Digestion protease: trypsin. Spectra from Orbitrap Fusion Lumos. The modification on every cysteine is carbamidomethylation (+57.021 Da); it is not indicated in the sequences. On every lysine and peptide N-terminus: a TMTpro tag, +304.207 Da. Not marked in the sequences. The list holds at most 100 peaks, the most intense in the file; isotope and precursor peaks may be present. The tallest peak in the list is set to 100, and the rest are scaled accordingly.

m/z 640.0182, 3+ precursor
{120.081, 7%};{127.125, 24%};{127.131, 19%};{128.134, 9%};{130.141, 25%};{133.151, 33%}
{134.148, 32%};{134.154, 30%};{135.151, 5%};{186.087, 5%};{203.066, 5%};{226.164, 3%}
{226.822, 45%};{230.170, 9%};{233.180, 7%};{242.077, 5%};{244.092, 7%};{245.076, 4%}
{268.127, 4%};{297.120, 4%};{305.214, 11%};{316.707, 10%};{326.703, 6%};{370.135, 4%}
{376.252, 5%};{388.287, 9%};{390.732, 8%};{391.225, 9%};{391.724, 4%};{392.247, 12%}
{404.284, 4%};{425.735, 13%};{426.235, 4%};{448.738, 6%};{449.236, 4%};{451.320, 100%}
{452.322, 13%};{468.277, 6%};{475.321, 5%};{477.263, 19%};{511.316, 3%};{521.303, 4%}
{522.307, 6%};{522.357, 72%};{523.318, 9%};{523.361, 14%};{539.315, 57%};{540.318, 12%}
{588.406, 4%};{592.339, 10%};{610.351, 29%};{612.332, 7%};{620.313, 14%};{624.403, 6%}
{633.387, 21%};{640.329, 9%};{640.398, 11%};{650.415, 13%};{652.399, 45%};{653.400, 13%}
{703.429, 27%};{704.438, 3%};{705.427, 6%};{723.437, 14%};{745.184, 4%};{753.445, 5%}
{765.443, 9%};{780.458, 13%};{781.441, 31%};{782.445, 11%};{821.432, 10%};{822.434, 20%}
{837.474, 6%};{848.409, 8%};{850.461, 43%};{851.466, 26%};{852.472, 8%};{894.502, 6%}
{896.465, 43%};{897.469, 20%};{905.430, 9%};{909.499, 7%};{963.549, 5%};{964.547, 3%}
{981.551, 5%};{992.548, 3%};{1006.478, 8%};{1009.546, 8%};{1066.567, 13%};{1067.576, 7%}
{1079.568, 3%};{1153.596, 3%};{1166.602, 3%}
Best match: SFLES[Formyl]LGSDQAK
Probability correct: 90%
PTMs: formylation on S5
Molecular formula: C72[13C]14H138N16[15N]4O28
Calculated monoisotopic mass: 1917.0341 Da
Precursor mass error: -0.7 ppm
Intensity explained: 59%
Order not shown by the fragments: none
Matched peaks: 120.081 Imm-F; 127.125 reporter; 127.131 reporter; 128.134 reporter; 130.141 reporter; 133.151 reporter; 134.148 reporter; 134.154 reporter; 135.151 reporter; 203.066 internal SD; 226.164 y1++; 244.092 internal DQ; 245.076 internal ES[Formyl]; 305.214 whole tag; 392.247 b1+; 451.320 y1+; 452.322 y1+ isotope; 511.316 a2+; 521.303 b2-H2O+; 522.357 y2+; 523.361 y2+ isotope; 539.315 b2+; 540.318 b2+ isotope; 624.403 a3+; 633.387 y3-NH3+; 650.415 y3+; 652.399 b3+; 653.400 b3+ isotope; 753.445 a4+; 765.443 y4+; 781.441 b4+; 782.445 b4+ isotope; 896.465 b5+; 897.469 b5+ isotope; 909.499 y6+; 981.551 a6+; 1009.546 b6+; 1066.567 b7+; 1067.576 b7+ isotope; 1153.596 b8+